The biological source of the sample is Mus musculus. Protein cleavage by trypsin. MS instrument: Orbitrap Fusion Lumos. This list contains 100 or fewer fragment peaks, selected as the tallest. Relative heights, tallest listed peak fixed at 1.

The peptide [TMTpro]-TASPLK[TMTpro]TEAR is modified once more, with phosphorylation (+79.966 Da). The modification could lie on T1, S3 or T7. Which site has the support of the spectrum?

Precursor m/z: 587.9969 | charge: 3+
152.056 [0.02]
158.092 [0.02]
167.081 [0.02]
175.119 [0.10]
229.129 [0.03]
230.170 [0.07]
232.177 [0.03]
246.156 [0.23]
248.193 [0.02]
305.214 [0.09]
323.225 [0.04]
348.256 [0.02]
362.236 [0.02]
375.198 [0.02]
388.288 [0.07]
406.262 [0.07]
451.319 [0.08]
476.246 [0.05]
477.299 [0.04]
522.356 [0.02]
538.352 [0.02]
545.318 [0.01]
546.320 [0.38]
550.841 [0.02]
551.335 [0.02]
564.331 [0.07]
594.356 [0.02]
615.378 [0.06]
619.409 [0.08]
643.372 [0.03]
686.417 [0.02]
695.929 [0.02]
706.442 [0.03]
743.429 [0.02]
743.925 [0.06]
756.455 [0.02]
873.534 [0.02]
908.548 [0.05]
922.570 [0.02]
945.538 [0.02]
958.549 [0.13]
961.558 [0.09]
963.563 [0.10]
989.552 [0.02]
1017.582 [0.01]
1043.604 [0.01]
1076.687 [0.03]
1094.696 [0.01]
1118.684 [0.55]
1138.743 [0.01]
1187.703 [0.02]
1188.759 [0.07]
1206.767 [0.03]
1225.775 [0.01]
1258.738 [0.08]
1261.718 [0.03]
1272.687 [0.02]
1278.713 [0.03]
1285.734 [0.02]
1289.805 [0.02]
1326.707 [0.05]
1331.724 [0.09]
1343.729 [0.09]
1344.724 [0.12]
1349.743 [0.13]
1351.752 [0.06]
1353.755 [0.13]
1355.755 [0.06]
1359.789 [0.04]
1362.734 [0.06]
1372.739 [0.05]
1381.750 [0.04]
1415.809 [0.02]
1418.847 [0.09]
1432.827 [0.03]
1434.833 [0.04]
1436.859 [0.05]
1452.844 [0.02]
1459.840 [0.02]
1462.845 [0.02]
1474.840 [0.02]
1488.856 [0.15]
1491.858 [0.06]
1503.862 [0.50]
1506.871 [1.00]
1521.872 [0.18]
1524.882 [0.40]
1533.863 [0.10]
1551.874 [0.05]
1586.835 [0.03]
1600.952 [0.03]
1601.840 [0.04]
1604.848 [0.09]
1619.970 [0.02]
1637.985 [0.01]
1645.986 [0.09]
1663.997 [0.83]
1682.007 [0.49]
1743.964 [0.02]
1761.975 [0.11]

Modification site S3, peptide [TMTpro]-TAS[Phospho]PLK[TMTpro]TEAR. S3 accounts for b1 at 406.262 and b2 at 477.299, which T1 cannot do. A fit to y4 at 476.246, y5 at 908.548 and y7 at 1118.684 is obtained with S3 and not with T7.

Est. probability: 0.99
Ion assignments: 175.119: y1 +R, 246.156: y2 +A, 375.198: y3 +E, 476.246: y4 +T, 908.548: y5 +K[TMTpro], 1118.684: y7 +PL, 406.262: b1 +[TMTpro]-T, 477.299: b2 +A, 158.092: y1-NH3, 229.129: y2-NH3, 550.841: y7-H2O^2, 551.335: y7-NH3^2, 1187.703: y8-H3PO4, 594.356: y8-H3PO4^2, 1258.738: y9-H3PO4, 546.320: b3-H3PO4, 643.372: b4-H3PO4, 756.455: b5-H3PO4, 1188.759: b6-H3PO4, 1289.805: b7-H3PO4, 1418.847: b8-H3PO4, 1761.975: p, 873.534: int PLK[TMTpro]TE, 305.214: intact tag